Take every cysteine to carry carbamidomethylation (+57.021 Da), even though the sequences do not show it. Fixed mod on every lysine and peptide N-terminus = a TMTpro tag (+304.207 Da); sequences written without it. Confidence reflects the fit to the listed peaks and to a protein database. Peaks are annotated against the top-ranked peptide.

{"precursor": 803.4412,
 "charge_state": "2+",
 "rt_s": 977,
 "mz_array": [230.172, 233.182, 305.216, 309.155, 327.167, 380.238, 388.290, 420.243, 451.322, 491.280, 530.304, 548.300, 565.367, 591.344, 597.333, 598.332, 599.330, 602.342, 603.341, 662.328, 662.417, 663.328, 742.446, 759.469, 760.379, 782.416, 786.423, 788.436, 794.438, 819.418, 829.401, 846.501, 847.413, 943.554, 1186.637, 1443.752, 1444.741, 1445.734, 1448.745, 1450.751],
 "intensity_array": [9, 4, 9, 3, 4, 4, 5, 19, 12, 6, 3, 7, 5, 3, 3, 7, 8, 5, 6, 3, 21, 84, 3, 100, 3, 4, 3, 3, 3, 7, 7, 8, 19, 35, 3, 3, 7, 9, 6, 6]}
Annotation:
m/z 451.322: y1 +K
m/z 565.367: y2 +N
m/z 662.417: y3 +P
m/z 759.469: y4 +P
m/z 846.501: y5 +S
m/z 943.554: y6 +P
m/z 1186.637: y9 +AGD
m/z 420.243: b1 +D
m/z 491.280: b2 +A
m/z 548.300: b3 +G
m/z 663.328: b4 +D
m/z 760.379: b5 +P
m/z 847.413: b6 +S
m/z 742.446: y4-NH3
m/z 829.401: b6-H2O
m/z 819.418: a6
m/z 794.438: precursor-H2O²⁺
m/z 309.155: int(PPN)
m/z 305.216: intact tag
Best hit: DAGDPSPPNK, 0.99
Mods: only the fixed ones
Theoretical neutral mass: 1604.8655 Da
Precursor error: +1.4 ppm
Bond coverage: 9 of 9
From protein: WW domain-containing adapter protein with coiled-coil (WAC, Q9BTA9)
Residues: 48-57
Organism: Homo sapiens
Observed mass: 1604.868 Da
Stretches of unproven order: none

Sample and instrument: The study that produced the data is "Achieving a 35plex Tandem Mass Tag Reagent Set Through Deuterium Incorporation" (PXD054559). Source species: Homo sapiens. Conditions of this sample: material: cells. The digestion used trypsin. Fragmentation was carried out by HCD.